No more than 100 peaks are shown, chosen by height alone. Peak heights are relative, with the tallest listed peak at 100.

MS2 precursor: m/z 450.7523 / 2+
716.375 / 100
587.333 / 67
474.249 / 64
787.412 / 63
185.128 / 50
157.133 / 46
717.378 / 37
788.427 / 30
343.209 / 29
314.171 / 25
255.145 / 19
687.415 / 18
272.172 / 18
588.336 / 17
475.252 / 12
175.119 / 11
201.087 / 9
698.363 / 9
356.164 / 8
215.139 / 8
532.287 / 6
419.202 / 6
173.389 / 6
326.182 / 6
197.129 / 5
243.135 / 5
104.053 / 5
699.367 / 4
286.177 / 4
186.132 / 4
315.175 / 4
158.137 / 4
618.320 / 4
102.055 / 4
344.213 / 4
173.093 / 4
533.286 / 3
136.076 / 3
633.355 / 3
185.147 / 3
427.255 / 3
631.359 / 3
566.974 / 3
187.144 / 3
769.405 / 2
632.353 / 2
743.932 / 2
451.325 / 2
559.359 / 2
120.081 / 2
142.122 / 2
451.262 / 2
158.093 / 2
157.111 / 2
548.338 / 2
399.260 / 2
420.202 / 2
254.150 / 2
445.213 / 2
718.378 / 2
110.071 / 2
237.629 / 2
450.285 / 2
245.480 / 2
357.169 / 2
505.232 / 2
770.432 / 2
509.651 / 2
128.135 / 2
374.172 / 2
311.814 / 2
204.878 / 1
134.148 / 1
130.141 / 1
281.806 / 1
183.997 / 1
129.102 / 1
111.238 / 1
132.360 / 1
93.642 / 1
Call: LAELMAPR
Est. probability: 0.99
PTMs: none
Molecular formula: C39H69N11O11S
Precursor mass error: +0.2 ppm
Matched intensity: 82%
Bonds covered: 7 of 7
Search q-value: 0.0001
Species: Ferrimicrobium acidiphilum
Precursor neutral mass: 899.490 Da
Assignments:
| m/z | ion |
|---|---|
| 175.119 | y1 |
| 272.172 | y2 |
| 343.209 | y3 |
| 474.249 | y4 |
| 237.629 | y4++ |
| 587.333 | y5 |
| 716.375 | y6 |
| 787.412 | y7 |
| 185.128 | b2 |
| 314.171 | b3 |
| 427.255 | b4 |
| 158.093 | y1-NH3 |
| 255.145 | y2-NH3 |
| 326.182 | y3-NH3 |
| 698.363 | y6-H2O |
| 769.405 | y7-H2O |
| 157.133 | a2 |
| 286.177 | a3 |
| 399.260 | a4 |
| 173.093 | int AE-CO |
| 201.087 | int AE |
| 215.139 | int EL-CO |
| 243.135 | int EL |
| 356.164 | int ELM-H2O |
| 374.172 | int ELM |
| 445.213 | int AELM |
| 102.055 | E immonium |
| 104.053 | M immonium |
| 158.137 | a2 13C |
| 186.132 | b2 13C |
| 315.175 | b3 13C |
| 344.213 | y3 13C |
| 357.169 | int ELM-H2O 13C |
| 475.252 | y4 13C |
| 588.336 | y5 13C |
| 699.367 | y6-H2O 13C |
| 717.378 | y6 13C |
| 718.378 | y6 13C2 |
Probably mixed in: RFDIVVNAGTQK, charge 3, m/z 449.92; its peaks: b3 419.202, b4 532.287, y6 618.320, b5 631.359

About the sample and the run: The specimen is from Ferrimicrobium acidiphilum DSM 19497. Digestion protease: trypsin. Instrument: Orbitrap Fusion; fragmentation: HCD.